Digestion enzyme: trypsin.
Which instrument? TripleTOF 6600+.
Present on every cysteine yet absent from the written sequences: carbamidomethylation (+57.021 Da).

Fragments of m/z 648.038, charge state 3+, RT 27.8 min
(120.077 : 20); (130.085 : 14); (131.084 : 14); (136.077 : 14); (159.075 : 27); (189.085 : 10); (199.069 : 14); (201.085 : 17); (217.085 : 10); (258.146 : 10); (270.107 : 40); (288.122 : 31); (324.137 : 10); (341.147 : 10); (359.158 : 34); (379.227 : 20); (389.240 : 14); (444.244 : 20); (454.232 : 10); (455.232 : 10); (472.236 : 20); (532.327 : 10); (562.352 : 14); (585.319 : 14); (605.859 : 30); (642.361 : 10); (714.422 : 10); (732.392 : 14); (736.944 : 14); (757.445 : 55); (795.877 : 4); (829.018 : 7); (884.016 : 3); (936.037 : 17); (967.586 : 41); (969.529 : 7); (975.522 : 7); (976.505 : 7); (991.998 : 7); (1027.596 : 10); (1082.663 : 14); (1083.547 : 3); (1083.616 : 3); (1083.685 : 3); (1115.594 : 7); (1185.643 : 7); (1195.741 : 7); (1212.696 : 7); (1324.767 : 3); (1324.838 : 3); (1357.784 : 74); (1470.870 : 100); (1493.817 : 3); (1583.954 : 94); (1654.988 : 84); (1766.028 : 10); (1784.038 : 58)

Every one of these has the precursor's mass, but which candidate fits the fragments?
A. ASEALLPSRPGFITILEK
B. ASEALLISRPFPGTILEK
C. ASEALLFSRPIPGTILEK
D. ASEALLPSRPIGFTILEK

ASEALLFSRPIPGTILEK (C).

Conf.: 0.99
Fragment ions: 130.09: y1-NH3, 131.08: a2, 159.08: b2, 201.09: internal-EA, 258.15: y2-H2O, 270.11: b3-H2O, 288.12: b3, 341.15: b4-H2O, 359.16: b4, 379.23: y7^2, 389.24: y3, 444.24: a5, 454.23: b5-H2O, 472.24: b5, 562.35: y10^2, 585.32: b6, 605.86: y11^2, 642.36: precursor-NH3^3, 732.39: b7, 757.45: y7, 884.02: y16-NH3^2, 936.04: y17^2, 967.59: y9, 975.52: b9, 1185.64: b11, 1357.78: y12, 1470.87: y13, 1583.95: y14, 1654.99: y15, 1766.03: y16-H2O, 1784.04: y16